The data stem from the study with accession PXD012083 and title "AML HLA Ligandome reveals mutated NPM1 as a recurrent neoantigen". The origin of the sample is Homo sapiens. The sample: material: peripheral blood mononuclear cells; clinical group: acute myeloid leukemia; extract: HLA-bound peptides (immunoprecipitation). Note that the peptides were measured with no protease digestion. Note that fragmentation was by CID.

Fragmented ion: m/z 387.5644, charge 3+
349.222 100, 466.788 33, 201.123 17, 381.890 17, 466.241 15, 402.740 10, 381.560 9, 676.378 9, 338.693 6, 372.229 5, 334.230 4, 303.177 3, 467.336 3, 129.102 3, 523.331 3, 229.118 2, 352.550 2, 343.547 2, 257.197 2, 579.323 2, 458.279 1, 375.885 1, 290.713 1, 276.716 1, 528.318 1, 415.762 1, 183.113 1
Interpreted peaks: y2 303.177, y3 466.241, y4 579.323, y5 676.378, y5++ 338.693, y6++ 402.740, y7++ 466.788, y8++ 523.331, y8+++ 349.222, b2 229.118, y7-NH3++ 458.279, a2 201.123, p-H2O+++ 381.560, p-NH3+++ 381.890, int KK 257.197, int LKKP 467.336
Sequences that fit:
1) DLKKPIYQR (almost certain)
Mods: none
Intensity explained: 91%
Cleavages seen: 7 of 8
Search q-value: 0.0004
Source protein: S-adenosylmethionine synthase isoform type-2 (MAT2A, P31153)
Residues: 365-373
Taxon: Homo sapiens
Neutral mass: 1159.671 Da
Residues whose order the peaks leave open: Q8-R9